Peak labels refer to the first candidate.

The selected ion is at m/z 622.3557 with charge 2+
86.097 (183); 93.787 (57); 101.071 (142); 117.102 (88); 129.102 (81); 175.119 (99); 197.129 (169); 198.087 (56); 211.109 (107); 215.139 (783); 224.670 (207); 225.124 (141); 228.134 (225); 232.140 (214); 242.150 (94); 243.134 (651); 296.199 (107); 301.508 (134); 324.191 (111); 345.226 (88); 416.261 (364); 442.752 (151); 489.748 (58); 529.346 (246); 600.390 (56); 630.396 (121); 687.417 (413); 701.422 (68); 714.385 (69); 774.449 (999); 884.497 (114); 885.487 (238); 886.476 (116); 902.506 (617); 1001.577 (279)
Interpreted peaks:
y1 +R: 175.119
y2 +G: 232.140
y3 +I: 345.226
y4 +A: 416.261
y5 +I: 529.346
y6 +T: 630.396
y7 +G: 687.417
y8 +S: 774.449
y9 +Q: 902.506
y10 +V: 1001.577
b2 +EL: 243.134
y9-H2O: 884.497
y9-NH3: 885.487
y9-H2O^2: 442.752
b2-H2O: 225.124
b3-H2O: 324.191
a2: 215.139
int VQ: 228.134
int AIG: 242.150
imm(L/I): 86.097
imm(Q): 101.071
Best match: ELVQSGTIAIGR
How sure: almost certain
Molecular formula: C53H94N16O18
Calculated mass: 1242.6932 Da
Precursor error: +2.9 ppm
Backbone bonds with an ion: 10 of 11
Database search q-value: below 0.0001
Neutral mass: 1242.697 Da
Residues whose order the peaks leave open: E1-L2

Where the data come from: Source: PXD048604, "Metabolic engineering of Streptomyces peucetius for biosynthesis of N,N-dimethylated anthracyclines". Sample source (organism): Streptomyces peucetius subsp. caesius. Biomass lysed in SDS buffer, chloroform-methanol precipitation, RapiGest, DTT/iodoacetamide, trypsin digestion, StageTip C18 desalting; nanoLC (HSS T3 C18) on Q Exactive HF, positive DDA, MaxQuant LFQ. enzyme=trypsin. MS instrument: Q Exactive HF | fragmentation: HCD.